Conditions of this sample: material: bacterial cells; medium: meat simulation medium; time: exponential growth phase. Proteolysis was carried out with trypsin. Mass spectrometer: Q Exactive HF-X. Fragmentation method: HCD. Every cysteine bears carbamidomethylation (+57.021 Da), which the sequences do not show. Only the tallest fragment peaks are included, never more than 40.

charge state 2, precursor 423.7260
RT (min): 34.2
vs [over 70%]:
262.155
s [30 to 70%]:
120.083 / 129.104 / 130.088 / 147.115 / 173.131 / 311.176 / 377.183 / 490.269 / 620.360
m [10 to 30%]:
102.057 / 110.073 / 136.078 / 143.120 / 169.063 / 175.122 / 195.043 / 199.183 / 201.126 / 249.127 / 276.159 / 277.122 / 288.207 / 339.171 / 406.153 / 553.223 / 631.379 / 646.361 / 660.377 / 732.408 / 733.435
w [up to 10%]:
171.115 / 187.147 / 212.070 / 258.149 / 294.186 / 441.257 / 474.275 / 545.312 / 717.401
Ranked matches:
1) EGGLLDSR (almost certain, 99%)
PTMs: none | Elemental formula: C34H59N11O14 | Cleavages seen: 6 of 7 | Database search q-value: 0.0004 | Source protein: histidine kinase (BTBSAS_70073, A0A1D2LG12) | Species: Brochothrix thermosphacta | Neutral mass: 845.437 Da | Order taken from the database: G3-L4
Fragment ions: 102.06: a1, 169.06: b2-H2O, 175.12: y1, 262.16: y2, 339.17: b4-H2O, 377.18: y3, 490.27: y4, 660.38: y6, 717.40: y7